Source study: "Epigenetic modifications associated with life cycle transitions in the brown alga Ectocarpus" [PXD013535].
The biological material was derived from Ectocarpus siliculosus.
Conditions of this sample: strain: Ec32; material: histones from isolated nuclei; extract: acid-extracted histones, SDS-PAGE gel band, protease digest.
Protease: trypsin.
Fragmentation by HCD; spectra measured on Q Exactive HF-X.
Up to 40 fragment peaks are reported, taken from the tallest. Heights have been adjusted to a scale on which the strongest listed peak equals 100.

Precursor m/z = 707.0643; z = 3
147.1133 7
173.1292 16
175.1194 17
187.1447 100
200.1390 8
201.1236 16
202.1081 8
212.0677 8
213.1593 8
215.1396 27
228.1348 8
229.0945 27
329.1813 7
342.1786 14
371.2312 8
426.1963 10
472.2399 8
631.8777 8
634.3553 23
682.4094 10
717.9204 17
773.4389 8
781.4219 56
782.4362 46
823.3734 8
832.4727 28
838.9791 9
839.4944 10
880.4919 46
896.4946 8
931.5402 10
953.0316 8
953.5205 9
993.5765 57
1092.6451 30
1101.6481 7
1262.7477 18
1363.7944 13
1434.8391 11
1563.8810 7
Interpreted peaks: y_1 +R (175.1194), y_5 (634.3553), y_6 +F (781.4219), y_7 +V (880.4919), y_8 +L (993.5765), y_9 +V (1092.6451), y_11 +GL (1262.7477), y_11++ (631.8777), y_12 +T (1363.7944), y_12++ (682.4094), y_13 +A (1434.8391), y_13++ (717.9204), y_14 +E (1563.8810), y_14++ (782.4362), y_15++ +L (838.9791), y_17++ +NN (953.0316), b_2 +TL (215.1396), b_3 +N (329.1813), y_14-H2O++ (773.4389), b_4-NH3 (426.1963), a_2 (187.1447), LN-CO internal (200.1390), LV internal (213.1593), LN internal (228.1348), NN internal (229.0945), LNN internal (342.1786), TGLV internal (371.2312)
Candidates:
  TLNNLEATGLVLVFTETKR | 0.99
Mods: none; Matched intensity: 81%; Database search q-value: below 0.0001; Species: Ectocarpus siliculosus; Observed mass: 2118.171 Da; Stretches of unproven order: T1-L2, G9-L10, T15-K18